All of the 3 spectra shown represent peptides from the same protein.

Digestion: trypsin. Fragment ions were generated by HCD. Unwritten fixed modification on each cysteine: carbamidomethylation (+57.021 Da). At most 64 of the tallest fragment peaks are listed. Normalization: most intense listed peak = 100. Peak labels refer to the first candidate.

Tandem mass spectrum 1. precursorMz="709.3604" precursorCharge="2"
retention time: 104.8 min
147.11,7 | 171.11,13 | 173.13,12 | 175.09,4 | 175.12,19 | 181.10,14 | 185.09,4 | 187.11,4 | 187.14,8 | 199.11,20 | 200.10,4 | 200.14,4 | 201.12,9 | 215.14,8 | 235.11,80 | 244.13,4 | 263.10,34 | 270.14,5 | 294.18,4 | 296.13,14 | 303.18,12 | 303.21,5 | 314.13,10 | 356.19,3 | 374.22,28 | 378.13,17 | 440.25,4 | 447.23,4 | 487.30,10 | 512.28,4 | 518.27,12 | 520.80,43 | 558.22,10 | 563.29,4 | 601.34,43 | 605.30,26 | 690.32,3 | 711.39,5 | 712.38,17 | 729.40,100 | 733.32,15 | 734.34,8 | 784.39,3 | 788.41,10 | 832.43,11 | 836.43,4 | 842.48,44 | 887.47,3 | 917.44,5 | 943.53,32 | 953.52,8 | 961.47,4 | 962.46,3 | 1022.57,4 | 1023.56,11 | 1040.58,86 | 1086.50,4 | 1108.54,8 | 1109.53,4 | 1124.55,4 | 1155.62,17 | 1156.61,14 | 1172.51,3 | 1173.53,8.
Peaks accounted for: 175.12 [y1] | 303.18 [y2] | 374.22 [y3] | 487.30 [y4] | 601.34 [y5] | 729.40 [y6] | 842.48 [y7] | 943.53 [y8] | 1040.58 [y9] | 520.80 [y9++] | 1155.62 [y10] | 263.10 [b2] | 378.13 [b3] | 712.38 [y6-NH3] | 1022.57 [y9-H2O] | 1023.56 [y9-NH3] | 512.28 [y9-NH3++] | 558.22 [b5-H2O] | 235.11 [a2] | 171.11 [internal PT-CO] | 181.10 [internal PT-H2O] | 187.14 [internal TI-CO] | 199.11 [internal PT] | 200.10 [internal AQ] | 215.14 [internal TI] | 296.13 [internal DPT-H2O] | 314.13 [internal DPT] | 356.19 [internal IQN] | 440.25 [internal PTIQ]
ID: DFDPTIQNIAQR [99%]

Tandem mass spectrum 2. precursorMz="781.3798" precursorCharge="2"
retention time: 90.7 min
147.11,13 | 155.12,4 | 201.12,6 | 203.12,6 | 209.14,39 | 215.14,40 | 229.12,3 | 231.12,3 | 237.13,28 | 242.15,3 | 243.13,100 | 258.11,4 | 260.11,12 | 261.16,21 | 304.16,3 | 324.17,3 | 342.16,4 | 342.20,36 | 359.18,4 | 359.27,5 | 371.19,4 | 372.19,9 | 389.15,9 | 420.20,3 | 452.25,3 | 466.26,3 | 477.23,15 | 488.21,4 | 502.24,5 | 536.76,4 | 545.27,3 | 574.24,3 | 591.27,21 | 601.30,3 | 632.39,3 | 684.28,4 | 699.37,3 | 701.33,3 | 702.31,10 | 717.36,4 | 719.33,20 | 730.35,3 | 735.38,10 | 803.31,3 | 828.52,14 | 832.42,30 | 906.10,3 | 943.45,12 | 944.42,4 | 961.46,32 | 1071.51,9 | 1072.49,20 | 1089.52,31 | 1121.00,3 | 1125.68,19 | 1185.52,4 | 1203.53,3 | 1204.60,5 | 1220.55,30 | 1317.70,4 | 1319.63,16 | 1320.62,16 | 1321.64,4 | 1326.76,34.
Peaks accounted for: 147.11 [y1] | 261.16 [y2] | 477.23 [y4] | 591.27 [y5] | 719.33 [y6] | 832.42 [y7] | 961.46 [y8] | 1089.52 [y9] | 545.27 [y9++] | 1220.55 [y10] | 1319.63 [y11] | 243.13 [b2] | 342.20 [b3] | 601.30 [b5] | 730.35 [b6] | 372.19 [y3-H2O] | 574.24 [y5-NH3] | 701.33 [y6-H2O] | 702.31 [y6-NH3] | 943.45 [y8-H2O] | 944.42 [y8-NH3] | 1071.51 [y9-H2O] | 1072.49 [y9-NH3] | 1203.53 [y10-NH3] | 215.14 [a2] | 201.12 [internal EV-CO] | 203.12 [internal VM-CO] | 229.12 [internal EV] | 231.12 [internal VM] | 242.15 [internal LQ] | 258.11 [internal QE] | 260.11 [internal MQ] | 359.18 [internal VMQ] | 371.19 [internal QEL] | 389.15 [internal MQE] | 488.21 [internal EVMQ]
ID: LEVMQELQNSENK [99%]
Probable second peptide in the scan: HVSNPLSPVSSVLVK (2+), giving 237.13 [b2] | 324.17 [b3] | 359.27 [y3] | 632.39 [y6] | 735.38 [b7] | 828.52 [y8] | 1125.68 [y11] | 1317.70 [b13] | 1326.76 [y13]

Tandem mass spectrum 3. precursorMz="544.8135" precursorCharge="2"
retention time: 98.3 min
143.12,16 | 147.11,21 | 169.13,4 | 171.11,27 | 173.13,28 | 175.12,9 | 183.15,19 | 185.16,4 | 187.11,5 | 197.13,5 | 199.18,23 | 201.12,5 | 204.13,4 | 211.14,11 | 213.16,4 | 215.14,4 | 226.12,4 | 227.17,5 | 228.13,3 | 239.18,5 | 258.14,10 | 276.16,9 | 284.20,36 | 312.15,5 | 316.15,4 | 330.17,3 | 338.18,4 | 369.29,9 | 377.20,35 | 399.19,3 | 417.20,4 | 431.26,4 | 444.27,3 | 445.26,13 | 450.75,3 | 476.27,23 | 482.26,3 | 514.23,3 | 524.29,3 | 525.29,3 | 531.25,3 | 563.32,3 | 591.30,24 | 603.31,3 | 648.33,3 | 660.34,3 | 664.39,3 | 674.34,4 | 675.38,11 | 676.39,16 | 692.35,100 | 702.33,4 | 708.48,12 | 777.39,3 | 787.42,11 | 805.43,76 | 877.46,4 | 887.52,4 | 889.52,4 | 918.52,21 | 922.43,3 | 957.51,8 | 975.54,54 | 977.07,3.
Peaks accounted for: 147.11 [y1] | 276.16 [y2] | 377.20 [y3] | 476.27 [y4] | 591.30 [y5] | 692.35 [y6] | 805.43 [y7] | 918.52 [y8] | 975.54 [y9] | 171.11 [b2] | 284.20 [b3] | 258.14 [y2-H2O] | 674.34 [y6-H2O] | 787.42 [y7-H2O] | 450.75 [y8-H2O++] | 143.12 [a2] | 173.13 [internal VT-CO] | 197.13 [internal LT-H2O] | 199.18 [internal LL-CO] | 201.12 [internal VT] | 215.14 [internal LT] | 227.17 [internal LL] | 312.15 [internal LTD-H2O] | 316.15 [internal TDV] | 330.17 [internal LTD] | 417.20 [internal TDVT]
ID: LGLLTDVTEK [99%]

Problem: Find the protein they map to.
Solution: HTH cro/C1-type domain-containing protein (Bd1885, Q6MLW8, Bdellovibrio bacteriovorus).

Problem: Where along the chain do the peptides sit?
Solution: DFDPTIQNIAQR (129-140), LGLLTDVTEK (141-150), LEVMQELQNSENK (236-248).

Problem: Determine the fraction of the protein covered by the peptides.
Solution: 13%, that is 35 of 267 residues.